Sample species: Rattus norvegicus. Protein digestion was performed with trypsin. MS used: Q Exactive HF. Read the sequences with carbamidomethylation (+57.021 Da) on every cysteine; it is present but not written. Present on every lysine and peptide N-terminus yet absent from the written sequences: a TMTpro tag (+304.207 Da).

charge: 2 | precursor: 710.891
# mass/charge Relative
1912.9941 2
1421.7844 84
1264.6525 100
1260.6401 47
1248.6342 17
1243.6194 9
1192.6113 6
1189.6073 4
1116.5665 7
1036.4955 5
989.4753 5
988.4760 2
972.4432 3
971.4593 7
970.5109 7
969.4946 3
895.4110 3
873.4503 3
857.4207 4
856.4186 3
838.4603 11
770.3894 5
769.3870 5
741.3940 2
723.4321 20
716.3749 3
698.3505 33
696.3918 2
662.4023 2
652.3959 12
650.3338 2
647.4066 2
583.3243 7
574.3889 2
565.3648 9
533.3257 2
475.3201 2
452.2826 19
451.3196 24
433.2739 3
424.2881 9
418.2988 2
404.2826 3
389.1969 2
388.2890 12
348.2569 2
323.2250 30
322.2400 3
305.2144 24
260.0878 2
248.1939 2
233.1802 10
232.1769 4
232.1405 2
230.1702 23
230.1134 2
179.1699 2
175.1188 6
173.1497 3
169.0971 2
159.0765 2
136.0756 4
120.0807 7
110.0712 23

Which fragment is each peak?
120.0807 → Imm-F
305.2144 → whole tag
424.2881 → a1
451.3196 → y1
452.2826 → b1
565.3648 → y2
583.3243 → b2
652.3959 → y3
698.3505 → b3
723.4321 → y4
741.3940 → a4
769.3870 → b4
770.3894 → b4 13C
838.4603 → y5
856.4186 → b5
969.4946 → y6

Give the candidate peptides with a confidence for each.
FMDASNK
Confidence: 0.99

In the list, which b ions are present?
b1, b2, b3, b4 and b5.